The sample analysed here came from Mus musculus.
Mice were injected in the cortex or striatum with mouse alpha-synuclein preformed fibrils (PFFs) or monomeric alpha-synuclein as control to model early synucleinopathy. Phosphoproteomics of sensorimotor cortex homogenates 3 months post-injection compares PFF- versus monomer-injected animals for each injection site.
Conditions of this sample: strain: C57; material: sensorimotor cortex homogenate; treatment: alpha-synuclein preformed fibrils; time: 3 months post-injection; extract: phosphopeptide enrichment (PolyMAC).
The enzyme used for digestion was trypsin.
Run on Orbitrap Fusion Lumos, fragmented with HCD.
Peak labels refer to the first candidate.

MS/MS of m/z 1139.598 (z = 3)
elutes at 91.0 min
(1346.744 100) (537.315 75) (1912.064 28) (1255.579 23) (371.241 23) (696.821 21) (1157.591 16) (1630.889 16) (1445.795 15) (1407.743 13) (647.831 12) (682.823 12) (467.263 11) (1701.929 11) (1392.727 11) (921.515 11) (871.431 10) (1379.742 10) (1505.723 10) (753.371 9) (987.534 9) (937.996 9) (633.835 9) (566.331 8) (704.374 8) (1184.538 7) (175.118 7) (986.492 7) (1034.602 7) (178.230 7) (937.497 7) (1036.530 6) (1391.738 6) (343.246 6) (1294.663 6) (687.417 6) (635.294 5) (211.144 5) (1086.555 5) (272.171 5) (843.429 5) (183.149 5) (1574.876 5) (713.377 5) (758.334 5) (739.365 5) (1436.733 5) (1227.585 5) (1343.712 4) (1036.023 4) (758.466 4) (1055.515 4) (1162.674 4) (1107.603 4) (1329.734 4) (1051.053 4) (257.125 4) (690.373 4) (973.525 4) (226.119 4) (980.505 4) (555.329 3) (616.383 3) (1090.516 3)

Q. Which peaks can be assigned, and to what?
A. 175.118: y(1) +R; 616.383: y(5); 687.417: y(6) +A; 758.466: y(7) +A; 921.515: y(8) +Y; 1034.602: y(9) +L; 1162.674: y(10) +Q; 1346.744: y(12) +PS; 1445.795: y(13) +V; 1630.889: y(15) +GQ; 1701.929: y(16) +A; 1912.064: y(18) +PL; 1391.738: y(26)^2; 371.241: b(3) +RTL; 635.294: b(5) +PS(ph); 1184.538: b(10); 1255.579: b(11) +A; 696.821: b(12)^2 +H; 1505.723: b(13) +L; 753.371: b(13)^2; 986.492: b(18)^2; 1036.023: b(19)^2 +V; 1329.734: y(12)-NH3; 537.315: b(5)-H3PO4; 1086.555: b(10)-H3PO4; 1157.591: b(11)-H3PO4; 1294.663: b(12)-H3PO4; 647.831: b(12)-H3PO4^2; 1407.743: b(13)-H3PO4; 704.374: b(13)-H3PO4^2; 937.497: b(18)-H3PO4^2; 343.246: a(3); 1227.585: a(11); 183.149: internal LP-CO; 211.144: internal LP; 257.125: internal AGQ; 467.263: internal PLAGQ; 566.331: internal PLAGQV; 937.996: b(18)-H3PO4^2 iso1; 1036.530: b(19)^2 iso1

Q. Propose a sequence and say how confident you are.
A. RTLPS(ph)PPPEEAHLPLAGQVPSQLYAASLLQR, confident

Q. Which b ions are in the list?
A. b3, b5, b10, b11, b12, b13, b18 and b19.

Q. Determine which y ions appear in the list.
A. y1, y5, y6, y7, y8, y9, y10, y12, y13, y15, y16, y18 and y26.

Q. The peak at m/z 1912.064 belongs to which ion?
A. For m/z 1912.064, the assignment is y(18): the last 18 residues (PLAGQVPSQLYAASLLQR), charge 1+.